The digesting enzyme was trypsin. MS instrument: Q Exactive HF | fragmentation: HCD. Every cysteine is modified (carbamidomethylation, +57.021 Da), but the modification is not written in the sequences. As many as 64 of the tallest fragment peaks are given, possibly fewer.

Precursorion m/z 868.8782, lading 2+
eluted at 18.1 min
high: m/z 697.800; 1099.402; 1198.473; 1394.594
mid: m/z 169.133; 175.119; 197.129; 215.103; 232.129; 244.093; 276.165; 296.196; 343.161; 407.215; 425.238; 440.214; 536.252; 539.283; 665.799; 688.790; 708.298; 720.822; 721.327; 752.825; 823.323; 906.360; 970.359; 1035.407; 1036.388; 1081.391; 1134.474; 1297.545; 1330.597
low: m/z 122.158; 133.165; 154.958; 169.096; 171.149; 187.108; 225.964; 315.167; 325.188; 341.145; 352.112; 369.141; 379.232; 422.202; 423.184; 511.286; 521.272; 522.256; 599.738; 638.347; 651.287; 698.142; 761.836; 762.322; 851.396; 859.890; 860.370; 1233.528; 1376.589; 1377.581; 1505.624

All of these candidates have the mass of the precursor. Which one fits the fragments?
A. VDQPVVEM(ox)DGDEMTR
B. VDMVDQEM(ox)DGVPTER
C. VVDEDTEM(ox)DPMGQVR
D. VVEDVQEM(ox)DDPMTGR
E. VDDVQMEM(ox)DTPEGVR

Final answer: A, VDQPVVEM(ox)DGDEMTR.

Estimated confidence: 0.99
Peak assignments: [(175.119, "y1"), (276.165, "y2"), (536.252, "y4"), (708.298, "y6"), (823.323, "y7"), (970.359, "y8"), (1099.402, "y9"), (1198.473, "y10"), (599.738, "y10^2"), (1297.545, "y11"), (1394.594, "y12"), (697.800, "y12^2"), (761.836, "y13^2"), (215.103, "b2"), (343.161, "b3"), (440.214, "b4"), (539.283, "b5"), (638.347, "b6"), (906.360, "y8-CH4SO"), (1035.407, "y9-CH4SO"), (1081.391, "y9-H2O"), (1134.474, "y10-CH4SO"), (1330.597, "y12-CH4SO"), (1376.589, "y12-H2O"), (1377.581, "y12-NH3"), (665.799, "y12-CH4SO^2"), (688.790, "y12-H2O^2"), (1505.624, "y13-NH3"), (752.825, "y13-H2O^2"), (422.202, "b4-H2O"), (423.184, "b4-NH3"), (521.272, "b5-H2O"), (522.256, "b5-NH3"), (187.108, "a2"), (315.167, "a3"), (511.286, "a5"), (860.370, "parent-NH3^2"), (169.133, "PV-CO internal"), (197.129, "PV internal"), (244.093, "DQ internal"), (296.196, "PVV internal"), (325.188, "QPV internal"), (341.145, "DQP internal"), (425.238, "PVVE internal")]